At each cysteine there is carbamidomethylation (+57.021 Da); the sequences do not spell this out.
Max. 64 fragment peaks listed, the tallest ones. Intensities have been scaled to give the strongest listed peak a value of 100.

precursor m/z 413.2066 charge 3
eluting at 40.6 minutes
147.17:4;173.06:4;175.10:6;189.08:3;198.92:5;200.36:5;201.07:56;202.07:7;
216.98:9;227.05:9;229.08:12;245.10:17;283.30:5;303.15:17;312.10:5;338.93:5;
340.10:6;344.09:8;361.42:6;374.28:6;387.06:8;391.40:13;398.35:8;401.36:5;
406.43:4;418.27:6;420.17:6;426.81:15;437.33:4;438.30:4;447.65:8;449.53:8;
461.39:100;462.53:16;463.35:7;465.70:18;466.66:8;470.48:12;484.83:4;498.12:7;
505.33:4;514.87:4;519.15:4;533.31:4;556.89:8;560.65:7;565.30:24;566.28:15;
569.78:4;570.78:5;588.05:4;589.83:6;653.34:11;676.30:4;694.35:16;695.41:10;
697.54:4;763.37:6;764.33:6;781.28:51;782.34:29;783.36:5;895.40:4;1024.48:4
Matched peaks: a_2 at 201.07 | y_6 at 781.28 | y_6 iso1 at 782.34 | y_4 at 565.30 | y_2 at 303.15 | y_5 at 694.35 | y_6++ at 391.40 | b_2 at 229.08 | b_3 at 344.09 | y_7++ at 447.65 | y_6-H2O at 763.37 | y_3 at 418.27 | y_1 at 147.17 | y_9++ at 569.78 | y_8++ at 505.33 | y_5-H2O at 676.30
Interpretation: VEDISEFDRK
How sure: 99%
Alternatives: -
Modifications: none
Elemental formula: C53H84N14O20
Theoretical neutral mass: 1236.5986 Da
Matched intensity: 38%
Bond coverage: 9 of 9
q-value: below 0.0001
Protein: DUF4153 domain-containing protein (HMPREF0389_01464, D6GTM6)
Position in protein: 481-490
Organism: Filifactor alocis

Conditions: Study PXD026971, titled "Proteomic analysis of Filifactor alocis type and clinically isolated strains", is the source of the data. The sample was sourced from Filifactor alocis. Sample conditions: material: cells; medium: fastidious anaerobe agar; time: 3 days; extract: tryptic digest (PreOmics iST). Proteolysis was carried out with trypsin. The mass spectrometer used was Orbitrap Fusion, with HCD as the fragmentation method. Fragment masses are of low resolution, good to about 0.5 m/z.